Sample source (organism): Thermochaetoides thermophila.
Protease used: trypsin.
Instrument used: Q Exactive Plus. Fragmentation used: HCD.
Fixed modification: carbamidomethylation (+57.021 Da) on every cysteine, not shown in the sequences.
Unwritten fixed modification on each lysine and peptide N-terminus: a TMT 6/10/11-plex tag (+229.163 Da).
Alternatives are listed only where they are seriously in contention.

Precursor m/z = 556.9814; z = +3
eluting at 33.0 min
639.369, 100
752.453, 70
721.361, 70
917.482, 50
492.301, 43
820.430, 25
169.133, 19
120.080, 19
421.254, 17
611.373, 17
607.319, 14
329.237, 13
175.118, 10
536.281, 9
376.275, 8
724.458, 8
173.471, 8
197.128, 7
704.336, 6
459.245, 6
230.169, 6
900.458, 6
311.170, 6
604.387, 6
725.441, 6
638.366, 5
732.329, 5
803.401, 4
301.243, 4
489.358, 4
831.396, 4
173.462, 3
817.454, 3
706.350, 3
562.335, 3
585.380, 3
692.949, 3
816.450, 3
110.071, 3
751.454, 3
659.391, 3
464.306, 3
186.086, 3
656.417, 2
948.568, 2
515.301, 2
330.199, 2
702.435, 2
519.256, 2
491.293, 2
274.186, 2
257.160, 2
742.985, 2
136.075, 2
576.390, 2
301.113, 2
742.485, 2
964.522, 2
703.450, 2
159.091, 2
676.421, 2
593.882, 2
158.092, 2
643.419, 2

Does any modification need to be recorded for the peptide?
No modifications to list.

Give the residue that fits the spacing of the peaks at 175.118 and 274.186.
With a residue mass of 99.068, valine (V) matches the gap of 99.068.

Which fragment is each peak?
175.118: y1+ +R
274.186: y2+ +V
421.254: y3+ +F
536.281: y4+ +D
607.319: y5+ +A
721.361: y6+ +N
820.430: y7+ +V
917.482: y8+ +P
459.245: y8++
329.237: b1+ +V
492.301: b2+ +Y
639.369: b3+ +F
752.453: b4+ +L
948.568: b6+ +PV
158.092: y1-NH3+
257.160: y2-NH3+
519.256: y4-NH3+
704.336: y6-NH3+
803.401: y7-NH3+
900.458: y8-NH3+
301.243: a1+
464.306: a2+
611.373: a3+
724.458: a4+
169.133: int. PV-CO
186.086: int. NA
197.128: int. PV
301.113: int. NAD
311.170: int. PVN
120.080: Imm-F
136.075: Imm-Y
230.169: intact tag

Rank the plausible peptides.
VYFLPVNADFVR
P(correct): 0.99
Alternatives: none
Looks chimeric with: LLEACFVDLK/3 at m/z 555.99, with y1+ 376.275, y2+ 489.358, b3+ 585.380, y3+ 604.387, b4+ 656.417, y4+ 703.450, b5+ 816.450